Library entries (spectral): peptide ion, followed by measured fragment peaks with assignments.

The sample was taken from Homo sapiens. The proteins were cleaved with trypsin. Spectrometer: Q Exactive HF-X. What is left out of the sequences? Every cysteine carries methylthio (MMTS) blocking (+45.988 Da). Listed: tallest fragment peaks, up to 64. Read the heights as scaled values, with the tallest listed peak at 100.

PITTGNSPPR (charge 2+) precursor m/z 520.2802
pic 110.07 / 2
pic 112.09 / 1 (immonium R-NH3)
pic 129.10 / 2
pic 130.09 / 2
pic 147.11 / 2
pic 149.04 / 4
pic 150.04 / 1
pic 157.11 / 2 (y1-H2O)
pic 158.09 / 1 (y1-NH3)
pic 167.06 / 1
pic 175.12 / 6 (y1)
pic 183.15 / 94 (a2)
pic 185.09 / 3 (int(SP))
pic 186.12 / 3
pic 211.12 / 1
pic 211.14 / 25 (b2)
pic 215.14 / 3 (int(IT))
pic 217.13 / 1
pic 223.07 / 1
pic 226.87 / 7
pic 226.90 / 3
pic 243.10 / 1
pic 255.15 / 2 (y2-NH3)
pic 258.14 / 1
pic 260.20 / 2
pic 268.17 / 2
pic 272.17 / 2 (y2)
pic 281.05 / 4
pic 294.18 / 2 (b3-H2O)
pic 299.06 / 7
pic 302.79 / 2
pic 309.19 / 1
pic 312.19 / 7 (b3)
pic 352.20 / 11 (y3-NH3)
pic 369.22 / 9 (y3)
pic 370.69 / 2
pic 400.23 / 1
pic 416.04 / 2
pic 442.25 / 1
pic 456.26 / 6 (y4)
pic 487.26 / 3
pic 502.28 / 5
pic 511.27 / 4 (precursor-H2O++)
pic 511.79 / 6
pic 570.30 / 4 (y5)
pic 627.32 / 19 (y6)
pic 643.32 / 1
pic 710.35 / 1 (y7-H2O)
pic 711.34 / 1 (y7-NH3)
pic 728.37 / 26 (y7)
pic 740.37 / 2
pic 768.38 / 1 (b8)
pic 785.39 / 5
pic 793.39 / 2
pic 811.41 / 3 (y8-H2O)
pic 812.39 / 4 (y8-NH3)
pic 827.51 / 2
pic 829.41 / 100 (y8)
pic 840.41 / 1
pic 883.51 / 2
pic 911.52 / 1
pic 924.49 / 2 (y9-H2O)
pic 942.50 / 16 (y9)
pic 1002.51 / 1
Certainty: 99%

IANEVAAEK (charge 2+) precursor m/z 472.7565
pic 101.07 / 16
pic 102.06 / 24 (immonium E)
pic 110.07 / 66
pic 112.09 / 17
pic 115.09 / 20
pic 120.08 / 37
pic 127.09 / 13
pic 129.07 / 14
pic 129.10 / 100 (y1-H2O)
pic 130.09 / 47 (y1-NH3)
pic 136.08 / 13
pic 136.09 / 12
pic 143.08 / 14
pic 147.11 / 80 (y1)
pic 157.13 / 94 (a2)
pic 158.09 / 12
pic 159.08 / 15
pic 166.06 / 18
pic 175.12 / 97
pic 181.11 / 20
pic 183.11 / 20
pic 185.13 / 50 (b2)
pic 186.09 / 25
pic 192.08 / 23
pic 195.04 / 17
pic 197.13 / 15
pic 201.09 / 15
pic 201.12 / 17
pic 209.10 / 49
pic 209.14 / 13
pic 212.07 / 14
pic 214.64 / 12
pic 215.14 / 16
pic 226.08 / 14
pic 227.56 / 71
pic 237.13 / 13
pic 240.13 / 13
pic 242.15 / 13 (int(VAA))
pic 244.09 / 42
pic 244.16 / 24
pic 255.14 / 15
pic 258.14 / 40 (y2-H2O)
pic 272.13 / 15
pic 272.17 / 12
pic 276.15 / 32 (y2)
pic 294.15 / 13
pic 315.13 / 27 (int(ANE))
pic 329.18 / 21 (y3-H2O)
pic 343.16 / 37 (int(NEV))
pic 347.19 / 43 (y3)
pic 369.17 / 15
pic 397.17 / 26
pic 414.20 / 23 (int(ANEV))
pic 417.26 / 13
pic 418.23 / 73 (y4)
pic 517.30 / 38 (y5)
pic 628.34 / 21 (y6-H2O)
pic 629.34 / 32
pic 646.34 / 19 (y6)
pic 671.41 / 15
pic 690.30 / 20
pic 760.38 / 33 (y7)
pic 831.43 / 37 (y8)
pic 832.41 / 15
Certainty: 99%